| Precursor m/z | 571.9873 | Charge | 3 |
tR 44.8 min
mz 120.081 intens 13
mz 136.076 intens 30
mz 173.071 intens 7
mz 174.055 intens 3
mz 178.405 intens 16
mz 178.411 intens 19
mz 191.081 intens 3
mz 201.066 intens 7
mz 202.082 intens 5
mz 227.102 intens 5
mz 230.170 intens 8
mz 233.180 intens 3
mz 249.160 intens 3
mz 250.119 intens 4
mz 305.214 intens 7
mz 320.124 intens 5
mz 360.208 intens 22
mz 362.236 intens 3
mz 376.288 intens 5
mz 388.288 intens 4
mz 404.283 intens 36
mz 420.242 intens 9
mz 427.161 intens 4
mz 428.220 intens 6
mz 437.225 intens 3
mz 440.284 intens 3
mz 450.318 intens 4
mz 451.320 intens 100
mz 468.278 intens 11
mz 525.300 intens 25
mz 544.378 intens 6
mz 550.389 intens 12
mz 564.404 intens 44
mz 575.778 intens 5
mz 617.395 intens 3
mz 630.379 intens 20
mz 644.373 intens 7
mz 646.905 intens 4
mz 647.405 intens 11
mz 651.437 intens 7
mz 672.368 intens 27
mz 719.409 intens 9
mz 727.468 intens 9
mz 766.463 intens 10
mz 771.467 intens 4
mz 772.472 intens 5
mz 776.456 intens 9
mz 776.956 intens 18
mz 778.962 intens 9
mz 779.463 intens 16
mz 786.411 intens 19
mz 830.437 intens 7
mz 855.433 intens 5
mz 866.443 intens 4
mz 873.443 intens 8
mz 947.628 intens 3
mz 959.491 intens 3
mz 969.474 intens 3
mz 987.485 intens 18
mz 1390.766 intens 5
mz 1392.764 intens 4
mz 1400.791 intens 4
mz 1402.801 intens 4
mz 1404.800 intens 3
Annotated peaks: 120.081 = immonium F, 136.076 = immonium Y, 202.082 = NS internal, 305.214 = intact tag, 440.284 = a_1, 451.320 = y_1, 468.278 = b_1, 525.300 = b_2, 564.404 = y_2, 644.373 = a_3, 672.368 = b_3, 727.468 = y_3, 786.411 = b_4, 855.433 = b_5-18, 873.443 = b_5, 959.491 = a_6, 969.474 = b_6-18, 987.485 = b_6
Likeliest peptide: [TMTpro]-YGFNSNYLK[TMTpro] [0.99]
Molecular formula: C68[13C]14H122N14[15N]4O21
Calculated mass: 1712.9383 Da
Precursor error: +1.0 ppm
Explained intensity: 49%
Backbone bonds with an ion: 8 of 8
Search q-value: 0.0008
From protein: Epoxide hydrolase 1 (EPHX1, P07099)
Protein positions: 83-91
Species: Homo sapiens
Cleavage: one end was not made by the enzyme
Order taken from the database: none

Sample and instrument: Taxon: Homo sapiens. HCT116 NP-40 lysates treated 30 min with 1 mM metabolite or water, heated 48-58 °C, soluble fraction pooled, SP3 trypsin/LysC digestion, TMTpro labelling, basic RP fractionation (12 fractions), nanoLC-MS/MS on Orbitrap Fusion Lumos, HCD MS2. The sample: strain: HCT116; material: cell lysate; extract: soluble fraction after 48-58 °C heat gradient; multiplexed treatments: water control, O-acetyl-ADP-ribose, ADP-ribose, nicotinamide, NAD, AMP (1 mM each). Enzymatic digestion was performed using trypsin. Acquisition: HCD on Orbitrap Fusion Lumos.